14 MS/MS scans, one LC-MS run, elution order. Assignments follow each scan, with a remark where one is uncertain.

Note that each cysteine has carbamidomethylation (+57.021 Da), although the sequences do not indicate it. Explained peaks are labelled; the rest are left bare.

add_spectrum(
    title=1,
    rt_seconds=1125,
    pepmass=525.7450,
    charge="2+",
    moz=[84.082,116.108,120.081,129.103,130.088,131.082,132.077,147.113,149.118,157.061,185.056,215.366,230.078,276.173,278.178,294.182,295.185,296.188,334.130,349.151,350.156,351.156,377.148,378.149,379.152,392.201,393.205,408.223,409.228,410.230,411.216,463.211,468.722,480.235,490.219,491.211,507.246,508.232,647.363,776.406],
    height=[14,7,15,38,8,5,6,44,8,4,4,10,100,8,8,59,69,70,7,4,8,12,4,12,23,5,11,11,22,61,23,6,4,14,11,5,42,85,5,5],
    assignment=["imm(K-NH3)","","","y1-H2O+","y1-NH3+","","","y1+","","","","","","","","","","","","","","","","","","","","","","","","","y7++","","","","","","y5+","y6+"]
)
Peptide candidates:
* NCELCARK | strong, 90%
Error: +0.8 ppm
Precursor neutral mass: 1049.475 Da
Stretches of unproven order: L4-R7

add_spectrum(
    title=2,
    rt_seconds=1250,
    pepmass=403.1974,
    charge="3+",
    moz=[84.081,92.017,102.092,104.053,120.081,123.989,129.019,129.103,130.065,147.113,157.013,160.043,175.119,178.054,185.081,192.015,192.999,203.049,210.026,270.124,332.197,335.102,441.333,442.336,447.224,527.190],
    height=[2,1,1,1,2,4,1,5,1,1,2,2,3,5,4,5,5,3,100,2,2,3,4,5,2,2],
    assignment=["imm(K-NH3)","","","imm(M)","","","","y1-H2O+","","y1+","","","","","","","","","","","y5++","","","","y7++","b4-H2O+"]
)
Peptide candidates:
* QWDDMKKEK | strong, 90%
Error: +0.1 ppm
Precursor neutral mass: 1206.570 Da
Stretches of unproven order: Q1-W2, M5-E8

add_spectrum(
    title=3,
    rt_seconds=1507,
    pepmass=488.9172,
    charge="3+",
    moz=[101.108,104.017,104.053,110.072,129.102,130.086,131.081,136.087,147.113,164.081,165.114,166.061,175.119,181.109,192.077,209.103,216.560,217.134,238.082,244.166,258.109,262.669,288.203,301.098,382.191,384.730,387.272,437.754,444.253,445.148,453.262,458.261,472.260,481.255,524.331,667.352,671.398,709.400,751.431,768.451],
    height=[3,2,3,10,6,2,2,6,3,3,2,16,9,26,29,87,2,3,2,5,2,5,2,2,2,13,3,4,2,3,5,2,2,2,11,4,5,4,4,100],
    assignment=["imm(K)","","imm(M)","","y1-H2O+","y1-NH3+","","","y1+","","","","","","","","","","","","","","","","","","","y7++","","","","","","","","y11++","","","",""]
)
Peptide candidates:
* MSEKDSREEILK | strong, 90%
Error: +0.5 ppm
Precursor neutral mass: 1463.730 Da
Stretches of unproven order: S2-D5, S6-L11
Probable second peptide in the scan: AHPFHVLR (2+, m/z 488.78): y1+ 175.119, b2+ 209.103, y2+ 288.203, y3+ 387.272, y4+ 524.331, y5+ 671.398, y6+ 768.451

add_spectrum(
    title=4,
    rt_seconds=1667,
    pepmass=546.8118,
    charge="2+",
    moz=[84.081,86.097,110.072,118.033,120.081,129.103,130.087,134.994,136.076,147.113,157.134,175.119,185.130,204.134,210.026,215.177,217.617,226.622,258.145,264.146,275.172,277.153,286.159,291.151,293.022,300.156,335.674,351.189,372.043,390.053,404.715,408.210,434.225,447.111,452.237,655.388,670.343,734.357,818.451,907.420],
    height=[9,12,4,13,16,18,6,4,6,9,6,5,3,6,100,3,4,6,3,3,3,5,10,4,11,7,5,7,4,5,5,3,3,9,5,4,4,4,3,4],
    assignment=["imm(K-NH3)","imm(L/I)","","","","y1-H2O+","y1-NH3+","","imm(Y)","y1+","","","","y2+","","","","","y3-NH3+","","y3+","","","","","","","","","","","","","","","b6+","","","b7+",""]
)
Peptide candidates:
* RSQIGLYAGK | strong, 90%
Error: +0.3 ppm
Precursor neutral mass: 1091.609 Da
Stretches of unproven order: R1-L6

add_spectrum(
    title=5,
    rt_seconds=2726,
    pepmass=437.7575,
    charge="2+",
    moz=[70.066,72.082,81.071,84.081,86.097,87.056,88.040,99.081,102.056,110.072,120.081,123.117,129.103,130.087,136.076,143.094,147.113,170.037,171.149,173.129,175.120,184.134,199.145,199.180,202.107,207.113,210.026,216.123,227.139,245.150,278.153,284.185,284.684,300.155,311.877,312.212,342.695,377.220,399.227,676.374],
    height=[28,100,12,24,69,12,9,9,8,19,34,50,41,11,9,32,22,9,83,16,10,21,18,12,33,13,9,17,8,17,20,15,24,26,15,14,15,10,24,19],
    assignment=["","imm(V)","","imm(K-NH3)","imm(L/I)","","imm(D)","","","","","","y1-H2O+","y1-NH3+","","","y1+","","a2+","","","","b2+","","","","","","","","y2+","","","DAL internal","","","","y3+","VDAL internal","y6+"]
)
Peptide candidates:
* VVDALVMK | very strong, 99%
Error: +1.2 ppm
Precursor neutral mass: 873.500 Da
Stretches of unproven order: D3-L5

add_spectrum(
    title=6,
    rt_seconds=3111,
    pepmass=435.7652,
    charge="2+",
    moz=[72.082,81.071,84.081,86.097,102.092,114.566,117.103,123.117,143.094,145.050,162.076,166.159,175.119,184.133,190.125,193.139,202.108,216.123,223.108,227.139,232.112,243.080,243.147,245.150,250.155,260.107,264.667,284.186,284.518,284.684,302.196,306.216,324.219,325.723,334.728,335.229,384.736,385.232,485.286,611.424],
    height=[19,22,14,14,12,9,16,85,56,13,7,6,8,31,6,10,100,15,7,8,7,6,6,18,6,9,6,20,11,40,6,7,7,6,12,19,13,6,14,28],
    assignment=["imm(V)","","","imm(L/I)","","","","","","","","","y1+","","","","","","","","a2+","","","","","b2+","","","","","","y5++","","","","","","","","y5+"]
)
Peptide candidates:
* VCPLLLR | moderate, 75%
* anything else | very weak, 25%
Precursor neutral mass: 869.516 Da

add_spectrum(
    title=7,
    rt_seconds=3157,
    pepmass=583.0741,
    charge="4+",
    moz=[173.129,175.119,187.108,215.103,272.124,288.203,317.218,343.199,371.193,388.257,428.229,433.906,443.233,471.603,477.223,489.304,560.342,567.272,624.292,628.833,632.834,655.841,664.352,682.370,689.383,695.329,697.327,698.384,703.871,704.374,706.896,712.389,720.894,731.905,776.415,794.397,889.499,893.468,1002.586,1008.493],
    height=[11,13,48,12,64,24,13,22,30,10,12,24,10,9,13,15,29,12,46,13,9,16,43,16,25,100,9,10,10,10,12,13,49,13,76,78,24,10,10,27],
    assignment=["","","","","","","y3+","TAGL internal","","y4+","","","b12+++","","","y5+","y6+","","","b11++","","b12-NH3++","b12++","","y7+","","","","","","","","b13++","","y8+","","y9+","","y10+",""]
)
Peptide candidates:
* KGREEATKENLALLSEATAGLK | strong, 90%
Error: +1.0 ppm
Precursor neutral mass: 2328.267 Da
Stretches of unproven order: K1-L11, G20-K22

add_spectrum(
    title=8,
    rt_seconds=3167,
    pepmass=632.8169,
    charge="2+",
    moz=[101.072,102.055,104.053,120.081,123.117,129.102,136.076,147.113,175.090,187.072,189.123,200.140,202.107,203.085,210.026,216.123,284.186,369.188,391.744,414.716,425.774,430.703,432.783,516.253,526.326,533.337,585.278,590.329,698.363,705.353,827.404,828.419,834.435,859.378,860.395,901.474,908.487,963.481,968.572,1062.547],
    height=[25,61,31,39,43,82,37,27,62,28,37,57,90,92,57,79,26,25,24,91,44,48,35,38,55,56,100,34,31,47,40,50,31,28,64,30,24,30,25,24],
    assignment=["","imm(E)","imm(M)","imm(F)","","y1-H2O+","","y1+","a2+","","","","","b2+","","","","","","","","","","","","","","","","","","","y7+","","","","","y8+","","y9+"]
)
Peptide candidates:
* MAVENSPFLEK | strong, 90%
Error: +1.8 ppm
Precursor neutral mass: 1263.619 Da
Stretches of unproven order: M1-A2, N5-E10

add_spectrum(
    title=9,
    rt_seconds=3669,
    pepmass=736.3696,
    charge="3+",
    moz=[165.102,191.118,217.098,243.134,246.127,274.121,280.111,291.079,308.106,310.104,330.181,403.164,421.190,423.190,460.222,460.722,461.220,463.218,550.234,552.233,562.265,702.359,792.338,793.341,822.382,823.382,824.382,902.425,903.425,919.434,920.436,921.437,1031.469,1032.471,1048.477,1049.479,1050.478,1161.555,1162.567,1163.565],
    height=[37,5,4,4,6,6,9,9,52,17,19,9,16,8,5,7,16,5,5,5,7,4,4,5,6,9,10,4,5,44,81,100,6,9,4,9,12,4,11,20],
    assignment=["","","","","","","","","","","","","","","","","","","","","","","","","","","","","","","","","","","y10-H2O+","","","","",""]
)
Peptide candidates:
* RLATELESLQDNAAEFGSQK | weak, 60%
* anything else | weak, 40%
Precursor neutral mass: 2206.087 Da

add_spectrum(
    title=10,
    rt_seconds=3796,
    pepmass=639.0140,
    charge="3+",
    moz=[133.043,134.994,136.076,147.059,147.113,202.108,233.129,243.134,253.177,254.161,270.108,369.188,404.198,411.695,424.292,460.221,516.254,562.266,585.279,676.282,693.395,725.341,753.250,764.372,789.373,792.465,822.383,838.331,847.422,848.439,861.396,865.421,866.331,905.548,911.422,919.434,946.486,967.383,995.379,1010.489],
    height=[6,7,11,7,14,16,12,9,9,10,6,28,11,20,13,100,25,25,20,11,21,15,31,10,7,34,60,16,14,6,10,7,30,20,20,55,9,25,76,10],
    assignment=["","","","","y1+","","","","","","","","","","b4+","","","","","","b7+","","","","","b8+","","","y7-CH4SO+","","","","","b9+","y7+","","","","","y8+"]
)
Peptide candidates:
* KPVVPGDVLVM[Oxidation]EM[Oxidation]ELVK | strong, 90%
Error: -0.2 ppm
Precursor neutral mass: 1914.020 Da
Stretches of unproven order: K1-V4, P5-D7, M11-V16

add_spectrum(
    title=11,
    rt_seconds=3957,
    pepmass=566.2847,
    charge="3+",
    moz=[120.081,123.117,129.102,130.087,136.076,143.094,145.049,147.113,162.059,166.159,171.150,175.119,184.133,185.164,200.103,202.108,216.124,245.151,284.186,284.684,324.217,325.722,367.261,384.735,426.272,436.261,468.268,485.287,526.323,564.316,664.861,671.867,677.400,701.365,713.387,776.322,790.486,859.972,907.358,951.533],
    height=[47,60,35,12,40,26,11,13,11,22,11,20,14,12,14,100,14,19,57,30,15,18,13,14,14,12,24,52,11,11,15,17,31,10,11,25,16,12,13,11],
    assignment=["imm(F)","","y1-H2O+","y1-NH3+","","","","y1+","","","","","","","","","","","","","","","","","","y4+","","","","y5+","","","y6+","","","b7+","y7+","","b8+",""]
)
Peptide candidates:
* KSEDMNAMIIQAAFK | strong, 90%
Error: -0.1 ppm
Precursor neutral mass: 1695.832 Da
Stretches of unproven order: K1-A7, A12-F14

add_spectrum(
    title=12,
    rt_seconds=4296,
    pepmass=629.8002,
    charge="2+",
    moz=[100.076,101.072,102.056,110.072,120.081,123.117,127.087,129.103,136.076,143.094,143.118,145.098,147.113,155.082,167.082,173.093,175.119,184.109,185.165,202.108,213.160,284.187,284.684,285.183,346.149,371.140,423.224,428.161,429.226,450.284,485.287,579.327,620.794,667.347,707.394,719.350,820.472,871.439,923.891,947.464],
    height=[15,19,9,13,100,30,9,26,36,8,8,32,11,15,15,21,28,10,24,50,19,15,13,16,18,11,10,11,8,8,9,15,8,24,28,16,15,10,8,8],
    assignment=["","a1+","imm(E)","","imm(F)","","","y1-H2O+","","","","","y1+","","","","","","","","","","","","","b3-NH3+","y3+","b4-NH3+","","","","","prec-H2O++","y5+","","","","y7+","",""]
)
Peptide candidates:
* QMQGFPFFEK | strong, 90%
Error: +0.5 ppm
Precursor neutral mass: 1257.586 Da
Stretches of unproven order: Q1-Q3, G4-F5, P6-F7, F8-E9

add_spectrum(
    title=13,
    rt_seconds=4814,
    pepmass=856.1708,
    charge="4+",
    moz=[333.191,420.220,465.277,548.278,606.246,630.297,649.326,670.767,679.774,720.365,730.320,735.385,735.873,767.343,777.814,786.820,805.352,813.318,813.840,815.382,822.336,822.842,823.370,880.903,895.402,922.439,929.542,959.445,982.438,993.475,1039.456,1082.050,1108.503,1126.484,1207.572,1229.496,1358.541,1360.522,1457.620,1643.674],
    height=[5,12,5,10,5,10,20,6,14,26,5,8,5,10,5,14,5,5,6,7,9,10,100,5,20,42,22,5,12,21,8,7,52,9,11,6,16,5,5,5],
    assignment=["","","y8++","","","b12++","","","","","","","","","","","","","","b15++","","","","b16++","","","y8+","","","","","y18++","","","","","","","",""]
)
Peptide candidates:
* KM[Oxidation]DNAKPCGGAIPLCMIDEFDLPTSIIDRK | weak, 60%
* anything else | weak, 40%
Precursor neutral mass: 3420.654 Da

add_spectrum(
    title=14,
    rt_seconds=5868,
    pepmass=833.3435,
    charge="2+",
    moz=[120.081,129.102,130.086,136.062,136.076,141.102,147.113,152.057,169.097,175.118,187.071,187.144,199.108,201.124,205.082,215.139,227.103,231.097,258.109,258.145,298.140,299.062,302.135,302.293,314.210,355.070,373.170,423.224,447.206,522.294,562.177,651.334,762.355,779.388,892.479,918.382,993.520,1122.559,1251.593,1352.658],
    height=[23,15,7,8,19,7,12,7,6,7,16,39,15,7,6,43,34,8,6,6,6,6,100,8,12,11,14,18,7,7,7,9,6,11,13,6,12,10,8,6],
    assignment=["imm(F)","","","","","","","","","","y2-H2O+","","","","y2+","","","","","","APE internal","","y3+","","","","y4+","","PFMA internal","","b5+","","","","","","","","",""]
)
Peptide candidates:
* DGMEEIENPFMAPEG | strong, 90%
Error: +1.6 ppm
Precursor neutral mass: 1664.672 Da
Stretches of unproven order: D1-E5, I6-M11, E14-G15

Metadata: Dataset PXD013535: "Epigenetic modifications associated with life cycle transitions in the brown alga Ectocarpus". Source species: Ectocarpus siliculosus. Sample conditions: strain: Ec32; material: histones from isolated nuclei; extract: acid-extracted histones, SDS-PAGE gel band, protease digest. Proteolysis was carried out with trypsin. Instrument: Q Exactive HF-X (fragmentation by HCD).